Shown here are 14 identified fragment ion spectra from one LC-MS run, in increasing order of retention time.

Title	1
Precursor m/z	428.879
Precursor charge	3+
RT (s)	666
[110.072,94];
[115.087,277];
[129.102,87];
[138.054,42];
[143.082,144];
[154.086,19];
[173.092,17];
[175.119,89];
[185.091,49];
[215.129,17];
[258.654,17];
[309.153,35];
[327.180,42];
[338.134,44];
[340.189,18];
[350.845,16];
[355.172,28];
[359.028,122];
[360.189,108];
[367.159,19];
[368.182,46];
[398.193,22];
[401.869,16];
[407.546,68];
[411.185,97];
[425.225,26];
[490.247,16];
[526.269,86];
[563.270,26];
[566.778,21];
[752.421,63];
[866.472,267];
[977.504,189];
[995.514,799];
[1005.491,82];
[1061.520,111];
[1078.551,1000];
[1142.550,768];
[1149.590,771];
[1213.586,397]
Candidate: AAM[Oxidation]ENVHRGQR [99%]
Fragment matches: y9-CH4SO at 1078.55; y8 at 995.51; y10-CH4SO at 1149.59; y9 at 1142.55; y10 at 1213.59; a2 at 115.09; y7 at 866.47; y8-H2O at 977.50; b2 at 143.08; immonium H at 110.07; y1 at 175.12; p-CH4SO³⁺ at 407.55; y6 at 752.42; y5²⁺ at 327.18; y7-NH3²⁺ at 425.23; y9-NH3²⁺ at 563.27; y4²⁺ at 258.65

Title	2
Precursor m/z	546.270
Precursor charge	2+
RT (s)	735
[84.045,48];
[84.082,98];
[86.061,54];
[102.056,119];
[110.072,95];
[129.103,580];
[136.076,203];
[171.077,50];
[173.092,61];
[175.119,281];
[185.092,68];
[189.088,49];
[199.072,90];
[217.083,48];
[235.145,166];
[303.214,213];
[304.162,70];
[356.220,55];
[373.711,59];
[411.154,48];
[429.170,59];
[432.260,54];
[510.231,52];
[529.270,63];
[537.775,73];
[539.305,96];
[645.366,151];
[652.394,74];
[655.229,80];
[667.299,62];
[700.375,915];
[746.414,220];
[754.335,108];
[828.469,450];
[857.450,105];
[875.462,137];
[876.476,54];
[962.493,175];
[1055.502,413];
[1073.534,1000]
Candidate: ESETVNKER [99%]
Fragment matches: y1 at 175.12; y6 at 746.41; y8 at 962.49; y5 at 645.37; y7 at 875.46; a1 at 102.06; y7-H2O at 857.45; immonium K-NH3 at 84.08; b2-H2O at 199.07; y2 at 304.16; y4-NH3 at 529.27; b4-H2O at 429.17; y6²⁺ at 373.71; y3 at 432.26; a2 at 189.09; b2 at 217.08; immonium E-H2O at 84.05

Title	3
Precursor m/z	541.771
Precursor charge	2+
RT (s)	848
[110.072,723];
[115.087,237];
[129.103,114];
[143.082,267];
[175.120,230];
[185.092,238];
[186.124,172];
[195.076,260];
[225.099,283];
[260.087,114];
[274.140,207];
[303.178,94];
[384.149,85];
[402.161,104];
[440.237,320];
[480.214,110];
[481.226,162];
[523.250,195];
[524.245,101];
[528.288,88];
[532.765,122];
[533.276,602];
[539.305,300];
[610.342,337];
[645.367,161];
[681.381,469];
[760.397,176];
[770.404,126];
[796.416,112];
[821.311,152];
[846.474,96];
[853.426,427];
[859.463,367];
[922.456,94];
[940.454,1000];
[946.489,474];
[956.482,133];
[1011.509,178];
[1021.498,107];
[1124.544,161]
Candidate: AASGDAAVHQR [99%]
Fragment matches: y9 at 940.45; immonium H at 110.07; y6 at 681.38; y8 at 853.43; y5 at 610.34; y3 at 440.24; y4 at 539.31; b2 at 143.08; a2 at 115.09; y1 at 175.12; y10 at 1011.51; p-H2O²⁺ at 532.77; internal-SGD at 260.09; y7 at 796.42; b5 at 402.16; y2 at 303.18; y9-H2O at 922.46; b5-H2O at 384.15

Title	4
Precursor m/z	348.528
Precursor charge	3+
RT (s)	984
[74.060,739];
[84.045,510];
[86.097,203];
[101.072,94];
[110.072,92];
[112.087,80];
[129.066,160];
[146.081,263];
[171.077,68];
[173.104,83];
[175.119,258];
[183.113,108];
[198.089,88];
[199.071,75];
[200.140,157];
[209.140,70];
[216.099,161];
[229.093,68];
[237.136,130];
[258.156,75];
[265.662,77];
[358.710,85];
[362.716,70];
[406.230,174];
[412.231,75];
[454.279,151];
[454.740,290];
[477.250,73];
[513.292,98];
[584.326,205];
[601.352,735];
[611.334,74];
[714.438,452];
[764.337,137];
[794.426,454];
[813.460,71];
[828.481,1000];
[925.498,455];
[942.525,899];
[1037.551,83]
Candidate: TNNIAQARR [99%]
Fragment matches: y7 at 828.48; y8 at 942.53; a1 at 74.06; y5 at 601.35; immonium Q-NH3 at 84.05; y8-NH3 at 925.50; y6 at 714.44; y1 at 175.12; y5-NH3 at 584.33; immonium L/I at 86.10; y7-NH3²⁺ at 406.23; b2 at 216.10; y4-NH3 at 513.29; immonium Q at 101.07; b2-H2O at 198.09; immonium R-NH3 at 112.09; y4²⁺ at 265.66; b2-NH3 at 199.07; internal-NN at 229.09

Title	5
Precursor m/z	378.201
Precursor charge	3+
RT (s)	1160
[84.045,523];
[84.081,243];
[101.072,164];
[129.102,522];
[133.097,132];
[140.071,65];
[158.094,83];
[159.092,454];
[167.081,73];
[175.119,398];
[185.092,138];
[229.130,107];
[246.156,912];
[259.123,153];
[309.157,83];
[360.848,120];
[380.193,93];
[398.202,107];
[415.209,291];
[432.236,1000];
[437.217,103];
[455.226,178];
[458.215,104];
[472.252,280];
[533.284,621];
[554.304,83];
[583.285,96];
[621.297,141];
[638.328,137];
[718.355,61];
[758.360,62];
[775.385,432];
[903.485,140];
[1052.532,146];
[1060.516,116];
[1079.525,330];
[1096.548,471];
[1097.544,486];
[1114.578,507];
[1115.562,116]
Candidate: QTKGGQTWAR [99%]
Fragment matches: y3 at 432.24; y2 at 246.16; y4 at 533.28; immonium Q-NH3 at 84.05; immonium W at 159.09; y7 at 775.39; y1 at 175.12; y3-NH3 at 415.21; b5 at 472.25; immonium K-NH3 at 84.08; b5-NH3 at 455.23; a1 at 101.07; y8 at 903.49; b4-NH3 at 398.20; y2-NH3 at 229.13; b6-NH3 at 583.29; y1-NH3 at 158.09; y7-NH3 at 758.36

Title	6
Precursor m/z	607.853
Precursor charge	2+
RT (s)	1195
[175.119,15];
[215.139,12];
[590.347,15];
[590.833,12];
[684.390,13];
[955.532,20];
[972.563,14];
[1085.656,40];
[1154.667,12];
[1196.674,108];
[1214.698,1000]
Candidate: ELASIKNRQR [90%]
Fragment matches: p at 1214.70; y9 at 1085.66; y8-NH3 at 955.53; y1 at 175.12; y8 at 972.56; y5-NH3 at 684.39; a2 at 215.14

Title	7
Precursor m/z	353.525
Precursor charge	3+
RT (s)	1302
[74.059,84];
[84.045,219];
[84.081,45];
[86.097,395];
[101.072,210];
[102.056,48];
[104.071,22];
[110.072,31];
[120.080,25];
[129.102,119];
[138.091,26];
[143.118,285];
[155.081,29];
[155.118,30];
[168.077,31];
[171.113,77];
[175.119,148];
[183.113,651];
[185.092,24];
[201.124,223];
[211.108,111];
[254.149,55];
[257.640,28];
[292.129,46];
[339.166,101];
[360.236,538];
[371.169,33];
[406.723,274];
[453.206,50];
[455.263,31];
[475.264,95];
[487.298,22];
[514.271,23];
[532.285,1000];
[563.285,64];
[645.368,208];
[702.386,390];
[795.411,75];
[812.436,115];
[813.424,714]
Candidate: EVQGLGDGKR [99%]
Fragment matches: y5 at 532.29; y8-NH3 at 813.42; y3 at 360.24; immonium L/I at 86.10; y7 at 702.39; internal-GL-CO at 143.12; y8-H2O²⁺ at 406.72; a2 at 201.12; immonium E-H2O at 84.05; immonium Q at 101.07; y6 at 645.37; y1 at 175.12; y8-H2O at 812.44; b2-H2O at 211.11; b3-H2O at 339.17; y4 at 475.26; internal-GL at 171.11; a1 at 102.06; immonium K-NH3 at 84.08; y5-H2O²⁺ at 257.64; y5-H2O at 514.27

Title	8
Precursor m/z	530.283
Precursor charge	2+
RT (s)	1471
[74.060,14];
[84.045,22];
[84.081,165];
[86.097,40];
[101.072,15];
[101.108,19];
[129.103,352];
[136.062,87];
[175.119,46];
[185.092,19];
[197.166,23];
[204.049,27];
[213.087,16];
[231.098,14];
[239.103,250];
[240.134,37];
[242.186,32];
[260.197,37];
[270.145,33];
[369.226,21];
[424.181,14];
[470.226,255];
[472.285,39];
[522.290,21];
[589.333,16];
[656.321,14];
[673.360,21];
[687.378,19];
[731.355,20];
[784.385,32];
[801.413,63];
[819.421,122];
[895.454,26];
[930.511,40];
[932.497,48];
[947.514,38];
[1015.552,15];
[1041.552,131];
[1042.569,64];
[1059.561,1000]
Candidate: ETSRNPLSR [90%]
Fragment matches: p at 1059.56; y1 at 175.12; y8 at 930.51; immonium L/I at 86.10; y4 at 472.29; immonium E-H2O at 84.05; b2-H2O at 213.09; b2 at 231.10; immonium T at 74.06

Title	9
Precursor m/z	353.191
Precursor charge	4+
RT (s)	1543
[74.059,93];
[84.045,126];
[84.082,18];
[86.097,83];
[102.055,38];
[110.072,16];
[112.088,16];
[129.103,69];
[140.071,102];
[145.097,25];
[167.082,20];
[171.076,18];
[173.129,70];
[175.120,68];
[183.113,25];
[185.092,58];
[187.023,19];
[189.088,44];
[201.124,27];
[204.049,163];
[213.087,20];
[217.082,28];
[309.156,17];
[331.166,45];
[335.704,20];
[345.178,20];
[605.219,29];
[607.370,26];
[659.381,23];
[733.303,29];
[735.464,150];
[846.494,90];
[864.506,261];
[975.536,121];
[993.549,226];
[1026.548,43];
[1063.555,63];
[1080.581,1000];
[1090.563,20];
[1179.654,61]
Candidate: ETVSEEKRIYR [99%]
Fragment matches: y8 at 1080.58; y6 at 864.51; y7 at 993.55; y5 at 735.46; immonium E-H2O at 84.05; y7-H2O at 975.54; immonium T at 74.06; y6-H2O at 846.49; immonium L/I at 86.10; internal-TV-CO at 173.13; y1 at 175.12; y8-NH3 at 1063.56; y9 at 1179.65; internal-SE-CO at 189.09; a1 at 102.06; internal-SE at 217.08; internal-TV at 201.12; y4 at 607.37; internal-TV-H2O at 183.11; b2-H2O at 213.09; immonium K-NH3 at 84.08; immonium R-NH3 at 112.09

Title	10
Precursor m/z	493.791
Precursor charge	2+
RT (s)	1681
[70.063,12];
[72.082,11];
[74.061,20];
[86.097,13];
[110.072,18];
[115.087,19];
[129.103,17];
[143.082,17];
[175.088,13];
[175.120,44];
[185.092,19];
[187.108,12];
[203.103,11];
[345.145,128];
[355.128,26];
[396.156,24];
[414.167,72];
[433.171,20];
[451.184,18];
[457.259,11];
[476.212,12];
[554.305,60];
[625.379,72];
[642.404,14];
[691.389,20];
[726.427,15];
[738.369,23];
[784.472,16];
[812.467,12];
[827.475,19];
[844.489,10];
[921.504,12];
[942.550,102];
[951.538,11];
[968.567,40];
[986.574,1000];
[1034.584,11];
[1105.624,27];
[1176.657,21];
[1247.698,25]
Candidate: AATTPRITR [90%]
Fragment matches: p at 986.57; y5-NH3 at 625.38; y1 at 175.12; immonium T at 74.06; y7-NH3 at 827.48; a2 at 115.09; b2 at 143.08; a8 at 784.47; y6-NH3 at 726.43; y5 at 642.40; immonium L/I at 86.10; immonium P at 70.06; b8 at 812.47; y7 at 844.49

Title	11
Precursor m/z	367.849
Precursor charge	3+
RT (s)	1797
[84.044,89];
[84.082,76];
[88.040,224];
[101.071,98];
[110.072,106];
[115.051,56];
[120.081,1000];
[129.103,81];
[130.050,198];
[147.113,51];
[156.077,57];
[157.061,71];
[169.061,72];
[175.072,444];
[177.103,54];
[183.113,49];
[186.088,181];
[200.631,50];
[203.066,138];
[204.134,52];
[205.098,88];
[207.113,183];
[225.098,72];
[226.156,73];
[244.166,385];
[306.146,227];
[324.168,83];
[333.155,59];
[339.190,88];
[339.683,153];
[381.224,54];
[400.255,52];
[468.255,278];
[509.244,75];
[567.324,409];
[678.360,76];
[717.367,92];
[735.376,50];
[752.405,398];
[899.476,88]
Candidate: DSFGQVSHPK [99%]
Fragment matches: immonium F at 120.08; a2 at 175.07; y5 at 567.32; y7 at 752.41; y2 at 244.17; y4 at 468.26; a1 at 88.04; internal-GQ at 186.09; y6-NH3²⁺ at 339.68; b2 at 203.07; immonium H at 110.07; immonium Q at 101.07; immonium Q-NH3 at 84.04; y8 at 899.48; y6-H2O²⁺ at 339.19; internal-FG at 205.10; internal-VSH at 324.17; y1-H2O at 129.10; y6-NH3 at 678.36; immonium K-NH3 at 84.08; y2-H2O at 226.16; internal-SH at 225.10; internal-FGQ at 333.16; y3 at 381.22; internal-FG-CO at 177.10; y1 at 147.11; y7-NH3 at 735.38

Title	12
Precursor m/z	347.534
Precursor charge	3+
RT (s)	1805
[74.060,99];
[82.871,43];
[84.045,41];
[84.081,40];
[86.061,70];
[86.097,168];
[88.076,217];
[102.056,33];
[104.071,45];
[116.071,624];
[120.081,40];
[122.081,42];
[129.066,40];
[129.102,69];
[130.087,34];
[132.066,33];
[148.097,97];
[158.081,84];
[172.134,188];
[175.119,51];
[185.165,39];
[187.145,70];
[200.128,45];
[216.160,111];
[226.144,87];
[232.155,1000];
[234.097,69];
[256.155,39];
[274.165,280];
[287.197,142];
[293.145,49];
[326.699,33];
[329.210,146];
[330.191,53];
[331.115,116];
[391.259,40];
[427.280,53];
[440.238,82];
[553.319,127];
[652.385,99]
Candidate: SSTLVIHQR [85%]
Fragment matches: immonium L/I at 86.10; y4 at 553.32; y5 at 652.39; immonium T at 74.06; y3 at 440.24; y1 at 175.12; immonium Q-NH3 at 84.05; y5²⁺ at 326.70

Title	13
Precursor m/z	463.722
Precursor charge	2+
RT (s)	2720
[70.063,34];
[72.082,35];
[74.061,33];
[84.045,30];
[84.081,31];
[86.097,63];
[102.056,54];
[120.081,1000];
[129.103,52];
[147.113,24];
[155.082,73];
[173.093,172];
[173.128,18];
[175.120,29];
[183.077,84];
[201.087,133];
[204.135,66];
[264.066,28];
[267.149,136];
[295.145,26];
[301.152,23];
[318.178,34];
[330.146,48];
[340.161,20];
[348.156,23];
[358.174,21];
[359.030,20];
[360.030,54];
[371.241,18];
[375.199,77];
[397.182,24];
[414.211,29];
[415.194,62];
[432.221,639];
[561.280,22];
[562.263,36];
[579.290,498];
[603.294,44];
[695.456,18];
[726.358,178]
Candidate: EAFFGGNGK [99%]
Fragment matches: immonium F at 120.08; y5 at 432.22; y6 at 579.29; y7 at 726.36; a2 at 173.09; internal-FF-CO at 267.15; b2 at 201.09; b2-H2O at 183.08; y4 at 375.20; y2 at 204.14; y5-NH3 at 415.19; a1 at 102.06; y1-H2O at 129.10; b3-H2O at 330.15; y6-NH3 at 562.26; y3 at 318.18; immonium K-NH3 at 84.08; immonium E-H2O at 84.05; internal-FF at 295.15; y1 at 147.11; b3 at 348.16; y3-NH3 at 301.15; y4-NH3 at 358.17

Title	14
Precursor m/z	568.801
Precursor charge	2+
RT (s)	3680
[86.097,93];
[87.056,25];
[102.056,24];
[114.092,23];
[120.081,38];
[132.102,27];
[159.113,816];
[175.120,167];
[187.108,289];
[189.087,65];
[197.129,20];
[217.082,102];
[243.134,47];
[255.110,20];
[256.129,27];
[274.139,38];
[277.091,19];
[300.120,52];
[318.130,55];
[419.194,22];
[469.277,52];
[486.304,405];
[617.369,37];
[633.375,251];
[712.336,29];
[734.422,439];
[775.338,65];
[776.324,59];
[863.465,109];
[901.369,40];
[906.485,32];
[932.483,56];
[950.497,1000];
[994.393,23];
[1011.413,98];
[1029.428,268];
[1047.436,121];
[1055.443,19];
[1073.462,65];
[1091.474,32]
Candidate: SVSETFPTLR [99%]
Fragment matches: y8 at 950.50; a2 at 159.11; y6 at 734.42; y4 at 486.30; b2 at 187.11; y5 at 633.38; y1 at 175.12; y7 at 863.47; internal-SE at 217.08; immonium L/I at 86.10; internal-SE-CO at 189.09; y8-H2O at 932.48; internal-SET at 318.13; internal-SET-H2O at 300.12; y4-NH3 at 469.28; immonium F at 120.08; b3 at 274.14; b3-H2O at 256.13; immonium E at 102.06

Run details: The sample was taken from Homo sapiens. Recorded for this sample: extract: MHC class I immunoprecipitated peptides. Prep note: protease digestion skipped. Acquisition was done on orbitrap.